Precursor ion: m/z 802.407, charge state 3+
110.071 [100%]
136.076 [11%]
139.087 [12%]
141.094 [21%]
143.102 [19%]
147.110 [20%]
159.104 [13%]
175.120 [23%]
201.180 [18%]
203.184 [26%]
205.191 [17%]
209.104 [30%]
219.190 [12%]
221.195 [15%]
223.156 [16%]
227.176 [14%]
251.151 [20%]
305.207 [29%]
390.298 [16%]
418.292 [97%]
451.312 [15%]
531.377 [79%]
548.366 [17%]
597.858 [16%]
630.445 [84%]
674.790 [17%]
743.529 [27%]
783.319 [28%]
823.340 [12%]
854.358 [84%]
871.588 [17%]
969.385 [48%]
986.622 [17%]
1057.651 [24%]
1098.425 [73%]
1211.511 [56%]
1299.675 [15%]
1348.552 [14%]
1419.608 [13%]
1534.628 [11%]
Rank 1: [+304.2054]-ILVIQN[+0.9840]AHLEDAGNYNC[+57.0215]R
ID confidence: very high
Mods: an iTRAQ 8-plex tag on the N-terminus, deamidation on N6 and carbamidomethylation on C17 | Molecular formula: C96[13C]7H165N30[15N]O33S | Bonds covered: 13 of 17 | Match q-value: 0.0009 | Observed mass: 2404.199 Da
Explained peaks:
- imm(H), 110.071
- imm(Y), 136.076
- y1, 175.120
- AH internal, 209.104
- HL-CO internal, 223.156
- HL internal, 251.151
- a1, 390.298
- b1, 418.292
- b2, 531.377
- b8++, 597.858
- b3, 630.445
- y11++, 674.790
- b4, 743.529
- y6, 783.319
- y14-NH3++, 823.340
- y7, 854.358
- b5, 871.588
- y8, 969.385
- b6, 986.622
- b7, 1057.651
- y9, 1098.425
- y10, 1211.511
- y11, 1348.552
- y12, 1419.608
- y13, 1534.628

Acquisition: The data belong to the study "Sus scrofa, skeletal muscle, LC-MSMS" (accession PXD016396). The origin of the sample is Sus scrofa domesticus. Conditions of this sample: run type: fraction series; strain: Duroc x Landrace x Large White crossbred; material: longissimus dorsi skeletal muscle; multiplexed diets: control (1.31% lysine), lysine deficiency (0.83% lysine), lysine rescue, pooled reference; fraction: 14. Digestion protease: trypsin. Note that the data were acquired on Orbitrap Fusion with HCD fragmentation.